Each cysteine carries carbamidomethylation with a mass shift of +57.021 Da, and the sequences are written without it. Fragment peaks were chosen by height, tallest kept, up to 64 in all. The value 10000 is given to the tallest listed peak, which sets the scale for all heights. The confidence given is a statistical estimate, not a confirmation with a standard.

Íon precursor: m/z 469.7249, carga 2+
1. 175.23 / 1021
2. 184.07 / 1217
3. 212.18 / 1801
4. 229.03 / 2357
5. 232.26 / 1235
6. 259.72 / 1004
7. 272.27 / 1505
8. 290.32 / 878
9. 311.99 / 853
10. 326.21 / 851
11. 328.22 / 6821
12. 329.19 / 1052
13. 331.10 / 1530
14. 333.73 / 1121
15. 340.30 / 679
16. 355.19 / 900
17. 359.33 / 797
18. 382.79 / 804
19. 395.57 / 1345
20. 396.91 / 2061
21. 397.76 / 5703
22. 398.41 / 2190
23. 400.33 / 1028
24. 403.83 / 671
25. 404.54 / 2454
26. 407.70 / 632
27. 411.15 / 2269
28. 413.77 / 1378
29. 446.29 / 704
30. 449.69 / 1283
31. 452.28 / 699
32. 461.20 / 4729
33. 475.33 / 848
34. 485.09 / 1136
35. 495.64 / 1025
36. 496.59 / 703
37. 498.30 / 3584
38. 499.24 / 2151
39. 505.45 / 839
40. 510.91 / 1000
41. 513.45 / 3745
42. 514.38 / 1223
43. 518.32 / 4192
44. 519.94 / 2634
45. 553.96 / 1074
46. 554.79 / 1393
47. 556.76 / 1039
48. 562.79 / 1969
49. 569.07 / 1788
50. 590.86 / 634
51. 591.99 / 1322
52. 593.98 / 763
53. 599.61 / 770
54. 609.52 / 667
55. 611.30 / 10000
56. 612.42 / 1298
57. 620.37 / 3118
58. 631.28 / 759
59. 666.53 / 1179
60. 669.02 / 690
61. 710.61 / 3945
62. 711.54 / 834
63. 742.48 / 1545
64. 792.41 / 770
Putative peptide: NNVLS[+79.9663]VGR
Estimated probability: 0.99
Mods: phosphorylation on S5 | Mass error: -3.2 ppm | Share of listed intensity explained: 37% | Bonds covered: 6 of 7 | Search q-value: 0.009 | Observed mass: 937.435 Da | Stretches of unproven order: none
What each peak is:
mz,ion
175.23,y1
232.26,y2
331.10,y3
498.30,y4
611.30,y5
710.61,y6
229.03,b2
328.22,b3
400.33,y4-H3PO4
513.45,y5-H3PO4
403.83,y7-H2O 2+
212.18,b2-NH3
609.52,b6-H3PO4
666.53,b7-H3PO4
514.38,y5-H3PO4 isotope
711.54,y6 isotope

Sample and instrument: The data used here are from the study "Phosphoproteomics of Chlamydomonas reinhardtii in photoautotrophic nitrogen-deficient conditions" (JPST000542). Experimental condition: organism: Chlamydomonas reinhardtii; material: cells; genotype: wild type; medium: photoautotrophic, nitrogen-deficient, air with 5% CO2. Digestion protease: trypsin. The mass spectrometer used for acquisition was LTQ Orbitrap. Expect fragment mass errors of up to 0.5 m/z.